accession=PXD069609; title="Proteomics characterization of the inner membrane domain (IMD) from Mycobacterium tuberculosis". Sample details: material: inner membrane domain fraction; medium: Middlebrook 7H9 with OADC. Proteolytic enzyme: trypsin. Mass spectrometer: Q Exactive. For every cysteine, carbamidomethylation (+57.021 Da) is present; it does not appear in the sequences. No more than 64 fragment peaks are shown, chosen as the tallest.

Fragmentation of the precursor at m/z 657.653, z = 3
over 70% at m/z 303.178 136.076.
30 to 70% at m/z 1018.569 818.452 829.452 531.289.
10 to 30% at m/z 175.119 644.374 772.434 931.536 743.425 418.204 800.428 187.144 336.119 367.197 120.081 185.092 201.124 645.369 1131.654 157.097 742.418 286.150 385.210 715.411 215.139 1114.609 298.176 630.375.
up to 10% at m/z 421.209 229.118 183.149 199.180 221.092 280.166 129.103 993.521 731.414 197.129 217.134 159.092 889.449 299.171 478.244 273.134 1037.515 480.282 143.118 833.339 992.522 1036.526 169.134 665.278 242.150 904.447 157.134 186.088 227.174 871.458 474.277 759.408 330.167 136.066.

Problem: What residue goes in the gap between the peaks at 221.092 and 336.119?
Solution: Here the gap is 115.027, a match for aspartate (D) with its residue mass of 115.027.

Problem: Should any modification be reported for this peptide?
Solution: No modification to report.

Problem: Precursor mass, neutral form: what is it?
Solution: 1969.937 Da, which is the difference m/z − 1.00728 multiplied by 3.

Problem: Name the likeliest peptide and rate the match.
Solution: YGDITDLSNYGGALIDQR (0.99)

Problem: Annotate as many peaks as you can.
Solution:
mz,ion
136.08,immonium Y
175.12,y1
186.09,internal GGA
187.14,internal IT-CO
197.13,internal IT-H2O
199.18,internal LI-CO
201.12,internal LS
215.14,internal IT
221.09,b2
227.17,internal LI
229.12,internal DI
242.15,internal GAL
286.15,y2-NH3
299.17,internal GGAL
303.18,y2
330.17,internal DIT
336.12,b3
418.20,y3
531.29,y4
644.37,y5
645.37,y5 iso1
665.28,b6
715.41,y6
772.43,y7
829.45,y8
904.45,y17²⁺
992.52,y9